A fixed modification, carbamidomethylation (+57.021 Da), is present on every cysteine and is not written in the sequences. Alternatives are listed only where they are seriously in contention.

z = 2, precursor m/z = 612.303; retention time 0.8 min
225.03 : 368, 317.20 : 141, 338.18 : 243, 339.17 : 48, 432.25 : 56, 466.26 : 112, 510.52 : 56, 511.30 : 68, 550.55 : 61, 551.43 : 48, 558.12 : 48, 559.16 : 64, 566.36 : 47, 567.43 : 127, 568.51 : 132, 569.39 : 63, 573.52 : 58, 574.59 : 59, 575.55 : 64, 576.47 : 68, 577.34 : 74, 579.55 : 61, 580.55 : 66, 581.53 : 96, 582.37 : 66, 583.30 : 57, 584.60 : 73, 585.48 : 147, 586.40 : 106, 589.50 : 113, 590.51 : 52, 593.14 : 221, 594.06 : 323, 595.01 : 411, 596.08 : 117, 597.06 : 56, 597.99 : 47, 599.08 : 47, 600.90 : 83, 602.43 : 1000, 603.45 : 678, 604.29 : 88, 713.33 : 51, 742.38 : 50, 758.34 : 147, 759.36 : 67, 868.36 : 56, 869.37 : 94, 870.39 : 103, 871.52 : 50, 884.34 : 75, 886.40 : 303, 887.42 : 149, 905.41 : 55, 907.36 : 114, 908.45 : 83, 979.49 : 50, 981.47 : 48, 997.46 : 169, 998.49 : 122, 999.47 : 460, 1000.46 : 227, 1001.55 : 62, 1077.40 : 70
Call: unidentified
Measured neutral mass: 1222.591 Da

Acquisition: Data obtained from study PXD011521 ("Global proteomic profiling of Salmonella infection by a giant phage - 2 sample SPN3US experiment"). The digestion used trypsin. The data come from LTQ Orbitrap Velos. The fragment scans are low resolution (about ±0.5 m/z).